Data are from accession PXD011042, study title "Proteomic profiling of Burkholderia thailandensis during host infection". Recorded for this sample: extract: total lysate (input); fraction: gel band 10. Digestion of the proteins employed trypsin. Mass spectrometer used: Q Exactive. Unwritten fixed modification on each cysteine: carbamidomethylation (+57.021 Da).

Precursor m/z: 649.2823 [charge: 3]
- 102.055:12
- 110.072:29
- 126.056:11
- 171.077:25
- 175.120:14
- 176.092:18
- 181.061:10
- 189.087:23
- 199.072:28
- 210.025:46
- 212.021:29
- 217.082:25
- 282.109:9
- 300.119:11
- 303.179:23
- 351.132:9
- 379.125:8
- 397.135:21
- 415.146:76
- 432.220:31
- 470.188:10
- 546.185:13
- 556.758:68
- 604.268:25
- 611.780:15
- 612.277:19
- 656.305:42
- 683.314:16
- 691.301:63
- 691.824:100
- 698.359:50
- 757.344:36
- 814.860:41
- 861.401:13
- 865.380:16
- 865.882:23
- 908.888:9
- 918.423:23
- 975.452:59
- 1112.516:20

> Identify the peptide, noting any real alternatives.
ESTDMAAQHGGGLSGDEQR [0.99]

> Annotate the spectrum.
102.055 a1, 110.072 immonium H, 175.120 y1, 189.087 a2, 199.072 b2-H2O, 217.082 b2, 300.119 b3-H2O, 303.179 y2, 415.146 b4-H2O, 432.220 y3, 546.185 b5-H2O, 556.758 y11++, 604.268 y5, 611.780 y12-H2O++, 612.277 y12-NH3++, 656.305 y13++, 683.314 y14-NH3++, 691.301 y6, 691.824 y14++, 757.344 y15++, 814.860 y16++, 861.401 y8, 865.380 y17++, 865.882 y17++ M+1, 908.888 y18++, 918.423 y9, 975.452 y10, 1112.516 y11

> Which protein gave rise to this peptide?
Lipoprotein (C7S16_3675, A0AAW9CTU5, Burkholderia thailandensis), residues 66 to 84.

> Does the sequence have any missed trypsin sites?
No missed sites.